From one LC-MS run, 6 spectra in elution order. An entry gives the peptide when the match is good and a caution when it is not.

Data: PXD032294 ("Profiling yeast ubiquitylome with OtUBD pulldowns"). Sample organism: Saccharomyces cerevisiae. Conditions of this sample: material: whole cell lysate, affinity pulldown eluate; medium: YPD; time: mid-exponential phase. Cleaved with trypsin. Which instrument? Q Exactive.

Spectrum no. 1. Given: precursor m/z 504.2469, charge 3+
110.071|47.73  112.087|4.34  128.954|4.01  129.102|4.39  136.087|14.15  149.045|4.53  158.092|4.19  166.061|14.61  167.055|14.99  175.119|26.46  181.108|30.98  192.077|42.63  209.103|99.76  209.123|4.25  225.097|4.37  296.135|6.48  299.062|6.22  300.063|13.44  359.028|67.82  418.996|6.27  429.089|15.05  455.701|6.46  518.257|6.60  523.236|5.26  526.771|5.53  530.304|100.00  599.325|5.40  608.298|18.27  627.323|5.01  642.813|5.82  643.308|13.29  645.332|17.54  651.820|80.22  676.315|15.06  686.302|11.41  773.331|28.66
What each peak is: no assignments
Potential peptides: none found
Neutral mass: 1509.719 Da

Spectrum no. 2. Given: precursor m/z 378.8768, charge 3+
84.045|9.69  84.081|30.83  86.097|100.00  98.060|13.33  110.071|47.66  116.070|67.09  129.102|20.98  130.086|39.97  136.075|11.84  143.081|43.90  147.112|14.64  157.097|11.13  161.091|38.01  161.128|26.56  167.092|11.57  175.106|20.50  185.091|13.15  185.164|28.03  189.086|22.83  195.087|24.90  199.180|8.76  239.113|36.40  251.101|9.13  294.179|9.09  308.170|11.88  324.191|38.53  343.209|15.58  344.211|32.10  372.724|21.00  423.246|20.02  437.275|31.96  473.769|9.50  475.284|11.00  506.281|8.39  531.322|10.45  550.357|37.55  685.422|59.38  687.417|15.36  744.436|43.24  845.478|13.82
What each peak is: no assignments
Potential peptides: no peptide assigned
Neutral mass: 1133.609 Da

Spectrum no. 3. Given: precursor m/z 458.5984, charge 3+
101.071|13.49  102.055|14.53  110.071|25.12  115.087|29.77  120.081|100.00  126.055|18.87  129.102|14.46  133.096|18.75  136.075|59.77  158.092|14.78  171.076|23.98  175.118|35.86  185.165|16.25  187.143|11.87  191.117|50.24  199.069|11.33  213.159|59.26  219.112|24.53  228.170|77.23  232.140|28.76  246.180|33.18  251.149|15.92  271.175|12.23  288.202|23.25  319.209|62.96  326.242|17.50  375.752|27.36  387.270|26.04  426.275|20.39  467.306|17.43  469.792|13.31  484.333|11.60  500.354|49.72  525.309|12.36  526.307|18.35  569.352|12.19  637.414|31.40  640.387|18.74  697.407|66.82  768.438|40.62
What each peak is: no assignments
Potential peptides: not identified
Neutral mass: 1372.773 Da

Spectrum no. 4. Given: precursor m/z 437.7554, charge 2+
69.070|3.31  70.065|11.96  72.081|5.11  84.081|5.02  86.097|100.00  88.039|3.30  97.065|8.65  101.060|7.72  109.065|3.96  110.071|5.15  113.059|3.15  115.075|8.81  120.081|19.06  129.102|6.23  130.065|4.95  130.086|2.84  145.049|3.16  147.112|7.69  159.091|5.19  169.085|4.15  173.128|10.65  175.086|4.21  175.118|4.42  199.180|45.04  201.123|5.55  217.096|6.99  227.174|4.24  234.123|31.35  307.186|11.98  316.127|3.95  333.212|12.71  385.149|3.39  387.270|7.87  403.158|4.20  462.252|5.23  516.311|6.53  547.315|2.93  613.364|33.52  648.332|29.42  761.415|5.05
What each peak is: 147.112 y1 +K | 333.212 y3 +SV | 462.252 y4 +E | 648.332 y5 +W | 761.415 y6 +I | 227.174 b2 +LI | 129.102 y1-H2O | 130.086 y1-NH3 | 199.180 a2 | 316.127 internal WE | 385.149 internal WES-H2O | 403.158 internal WES | 72.081 imm V | 84.081 imm K-NH3 | 86.097 imm L/I | 159.091 imm W
Potential peptides: {"LIWESVK": "90%"}
Modified residues: none; Species: Saccharomyces cerevisiae; Neutral mass: 873.496 Da

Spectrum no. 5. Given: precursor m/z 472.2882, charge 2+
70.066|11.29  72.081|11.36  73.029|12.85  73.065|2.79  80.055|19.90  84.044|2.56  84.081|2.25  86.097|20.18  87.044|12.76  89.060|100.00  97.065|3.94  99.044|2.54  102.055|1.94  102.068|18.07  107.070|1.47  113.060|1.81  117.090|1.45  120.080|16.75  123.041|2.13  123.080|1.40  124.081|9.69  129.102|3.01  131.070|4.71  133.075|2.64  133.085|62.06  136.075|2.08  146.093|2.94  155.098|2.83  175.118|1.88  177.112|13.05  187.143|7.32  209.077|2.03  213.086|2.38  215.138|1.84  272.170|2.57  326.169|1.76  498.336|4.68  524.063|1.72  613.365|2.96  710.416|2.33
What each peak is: no assignments
Potential peptides: unknown
Neutral mass: 942.562 Da

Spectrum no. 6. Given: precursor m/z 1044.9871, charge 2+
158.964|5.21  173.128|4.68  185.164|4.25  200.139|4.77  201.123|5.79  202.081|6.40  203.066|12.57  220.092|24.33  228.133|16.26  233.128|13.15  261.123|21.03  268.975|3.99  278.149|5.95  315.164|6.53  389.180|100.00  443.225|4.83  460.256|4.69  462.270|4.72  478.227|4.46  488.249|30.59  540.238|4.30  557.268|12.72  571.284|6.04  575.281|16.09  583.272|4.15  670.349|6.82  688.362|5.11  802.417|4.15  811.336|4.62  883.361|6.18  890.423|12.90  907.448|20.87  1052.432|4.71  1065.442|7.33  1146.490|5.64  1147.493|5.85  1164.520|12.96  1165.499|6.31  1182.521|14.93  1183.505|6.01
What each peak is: no assignments
Potential peptides: unknown
Neutral mass: 2087.960 Da